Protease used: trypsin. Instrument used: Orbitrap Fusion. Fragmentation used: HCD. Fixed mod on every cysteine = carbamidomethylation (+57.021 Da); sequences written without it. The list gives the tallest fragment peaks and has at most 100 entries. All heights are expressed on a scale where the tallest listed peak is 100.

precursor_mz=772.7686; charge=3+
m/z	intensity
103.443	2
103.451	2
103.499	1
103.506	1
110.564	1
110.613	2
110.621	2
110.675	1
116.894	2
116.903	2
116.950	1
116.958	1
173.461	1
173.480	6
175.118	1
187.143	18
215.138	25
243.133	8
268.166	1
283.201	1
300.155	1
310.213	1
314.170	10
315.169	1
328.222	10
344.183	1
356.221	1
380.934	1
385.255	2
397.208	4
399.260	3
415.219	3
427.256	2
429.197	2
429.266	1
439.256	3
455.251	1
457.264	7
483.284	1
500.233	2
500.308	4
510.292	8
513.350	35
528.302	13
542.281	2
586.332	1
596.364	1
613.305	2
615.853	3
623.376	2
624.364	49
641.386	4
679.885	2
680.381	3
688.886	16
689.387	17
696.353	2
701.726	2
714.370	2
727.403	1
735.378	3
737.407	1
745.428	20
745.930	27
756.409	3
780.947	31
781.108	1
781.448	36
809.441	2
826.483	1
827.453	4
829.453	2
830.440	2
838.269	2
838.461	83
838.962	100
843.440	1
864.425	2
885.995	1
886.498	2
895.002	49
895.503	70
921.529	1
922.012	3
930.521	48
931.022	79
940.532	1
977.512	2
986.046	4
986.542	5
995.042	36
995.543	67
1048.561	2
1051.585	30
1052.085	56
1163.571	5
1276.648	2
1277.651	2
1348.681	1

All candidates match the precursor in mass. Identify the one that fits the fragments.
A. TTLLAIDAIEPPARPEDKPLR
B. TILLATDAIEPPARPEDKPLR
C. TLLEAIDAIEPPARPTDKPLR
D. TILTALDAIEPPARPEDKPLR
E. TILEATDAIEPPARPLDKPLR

C, peptide TLLEAIDAIEPPARPTDKPLR. Count the b and y ions that match: 5 for A, 7 for B, 21 for C, 9 for D and 11 for E.

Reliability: very strong
Peaks accounted for:
| m/z | ion |
|---|---|
| 175.118 | y1 |
| 385.255 | y3 |
| 513.350 | y4 |
| 826.483 | y7 |
| 624.364 | y11++ |
| 688.886 | y12++ |
| 745.428 | y13++ |
| 780.947 | y14++ |
| 838.461 | y15++ |
| 895.002 | y16++ |
| 930.521 | y17++ |
| 995.042 | y18++ |
| 1051.585 | y19++ |
| 215.138 | b2 |
| 328.222 | b3 |
| 457.264 | b4 |
| 528.302 | b5 |
| 641.386 | b6 |
| 756.409 | b7 |
| 827.453 | b8 |
| 940.532 | b9 |
| 483.284 | y8-NH3++ |
| 615.853 | y11-NH3++ |
| 679.885 | y12-H2O++ |
| 829.453 | y15-H2O++ |
| 885.995 | y16-H2O++ |
| 922.012 | y17-NH3++ |
| 310.213 | b3-H2O |
| 439.256 | b4-H2O |
| 510.292 | b5-H2O |
| 623.376 | b6-H2O |
| 809.441 | b8-H2O |
| 737.407 | b14-NH3++ |
| 187.143 | a2 |
| 500.308 | a5 |
| 243.133 | int(LE) |
| 300.155 | int(AID) |
| 314.170 | int(LEA) |
| 356.221 | int(LLE) |
| 427.256 | int(LLEA) |
| 429.197 | int(EAID) |
| 680.381 | y12-H2O++ iso1 |
| 689.387 | y12++ iso1 |
| 745.930 | y13++ iso1 |
| 781.448 | y14++ iso1 |
| 838.962 | y15++ iso1 |
| 886.498 | y16-H2O++ iso1 |
| 895.503 | y16++ iso1 |
| 931.022 | y17++ iso1 |
| 995.543 | y18++ iso1 |
| 1052.085 | y19++ iso1 |